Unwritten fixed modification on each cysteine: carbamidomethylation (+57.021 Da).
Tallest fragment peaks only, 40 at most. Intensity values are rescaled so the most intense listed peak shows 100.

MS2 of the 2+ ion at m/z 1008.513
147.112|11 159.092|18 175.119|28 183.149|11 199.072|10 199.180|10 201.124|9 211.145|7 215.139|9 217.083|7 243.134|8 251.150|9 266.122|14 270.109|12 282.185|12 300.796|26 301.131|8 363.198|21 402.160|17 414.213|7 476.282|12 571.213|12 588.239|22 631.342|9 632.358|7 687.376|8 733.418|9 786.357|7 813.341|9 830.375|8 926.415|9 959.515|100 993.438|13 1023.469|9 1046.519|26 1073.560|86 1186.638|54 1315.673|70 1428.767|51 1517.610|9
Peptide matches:
* DTANWLEINPETGVISTR	highly likely
PTMs: none
Theoretical neutral mass: 2014.9960 Da
Share of listed intensity explained: 76%
Cleavages seen: 11 of 17
Source protein: Cadherin-1 (Cdh1, Q9R0T4)
Protein's organism: Rattus norvegicus
What each peak is:
  175.119 y1 +R
  363.198 y3 +ST
  476.282 y4 +I
  733.418 y7 +TGV
  959.515 y9 +PE
  1073.560 y10 +N
  1186.638 y11 +I
  1315.673 y12 +E
  1428.767 y13 +L
  217.083 b2 +DT
  402.160 b4 +AN
  588.239 b5 +W
  830.375 b7 +LE
  199.072 b2-18
  270.109 b3-18
  571.213 b5-17
  813.341 b7-17
  926.415 b8-17
  201.124 IS internal
  215.139 LE-28 internal
  243.134 LE internal
  301.131 NW internal
  414.213 NWL internal
  159.092 imm. W

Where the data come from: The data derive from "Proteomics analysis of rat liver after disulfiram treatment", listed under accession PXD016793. The sample was taken from Rattus norvegicus. The sample: strain: Sprague-Dawley; material: liver; treatment: disulfiram; dose: 100 mg/kg body weight; medium: standard diet; time: 12 weeks. The digesting enzyme was trypsin. Fragment spectra were generated by HCD and measured on Q Exactive.